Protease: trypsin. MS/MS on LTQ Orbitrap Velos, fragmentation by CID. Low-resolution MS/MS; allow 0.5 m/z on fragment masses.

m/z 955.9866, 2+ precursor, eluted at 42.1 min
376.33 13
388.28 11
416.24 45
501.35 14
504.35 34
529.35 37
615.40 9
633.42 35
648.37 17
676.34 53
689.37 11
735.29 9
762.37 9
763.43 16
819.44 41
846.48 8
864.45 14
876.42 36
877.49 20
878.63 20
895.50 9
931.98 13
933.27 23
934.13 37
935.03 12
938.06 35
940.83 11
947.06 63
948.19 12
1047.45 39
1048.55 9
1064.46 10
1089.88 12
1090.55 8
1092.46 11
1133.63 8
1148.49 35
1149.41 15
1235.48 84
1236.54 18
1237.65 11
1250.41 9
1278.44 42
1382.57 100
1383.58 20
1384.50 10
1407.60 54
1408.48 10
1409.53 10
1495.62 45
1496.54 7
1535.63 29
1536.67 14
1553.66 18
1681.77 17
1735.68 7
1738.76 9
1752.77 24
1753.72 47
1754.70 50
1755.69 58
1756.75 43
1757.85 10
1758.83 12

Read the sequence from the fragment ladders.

From precursor m/z 955.9866 and charge 2+, the neutral mass comes to 1909.959 Da.

Reading the y ions from the C-terminus, with water plus a proton (19.018) as the start:
y1 376.33: +357.31 = K(+229.16)
y2 504.35: +128.02 = Q
y3 633.42: +129.07 = E
y4 762.37: +128.95 = E
y5 819.44: +57.07 = G
y6 1047.45: +228.01 = C(+125.05)
y7 1148.49: +101.04 = T
y8 1235.48: +86.99 = S
y9 1382.57: +147.09 = F
y10 1495.62: +113.05 = L/I
Final y -> MH+: 415.35 = a gap that could be W, or A + D, or E + G, or S + V, after taking off the terminal +229.16

b ions read from the N-terminal end; the starting point is a proton (1.007):
b? 416.24: +415.23 = a gap that could be W, or A + D, or E + G, or S + V, after taking off the terminal +229.16
b? 529.35: +113.11 = L/I
b? 676.34: +146.99 = F
b? 763.43: +87.09 = S
b? 864.45: +101.02 = T
b? 1092.46: +228.01 = C(+125.05)
b? 1278.44: +185.98 = a gap that could be W, or A + D, or E + G, or S + V
b? 1407.60: +129.16 = E
b? 1535.63: +128.03 = Q
Final b -> MH+ less water: 357.33 = K(+229.16)

So far the sequence reads (415.23 Da)LFSTC[+125.0477]GEEQK[+229.1629], with masses in place of the unread parts. L is written for L/I.

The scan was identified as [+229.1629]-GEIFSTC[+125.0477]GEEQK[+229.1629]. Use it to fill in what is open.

415.23: [+229.1629]-GE, 415.227 by calculation
The whole peptide comes to 1909.950 Da, against 1909.959 measured.

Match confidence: 0.99
Peak labels:
y1+ 376.33
a2+ 388.28
b2+ 416.24
a3+ 501.35
y2+ 504.35
b3+ 529.35
y3-H2O+ 615.40
y3+ 633.42
a4+ 648.37
b4+ 676.34
a5+ 735.29
y4+ 762.37
b5+ 763.43
y5+ 819.44
b6-H2O+ 846.48
b6+ 864.45
p-H2O++ 947.06
y6+ 1047.45
y6+ isotope 1048.55
a7+ 1064.46
b7+ 1092.46
y7+ 1148.49
y8+ 1235.48
y8+ isotope 1236.54
b9+ 1278.44
y9+ 1382.57
y9+ isotope 1383.58
b10+ 1407.60
b10+ isotope 1408.48
y10+ 1495.62
y10+ isotope 1496.54
b11+ 1535.63
b11+ isotope 1536.67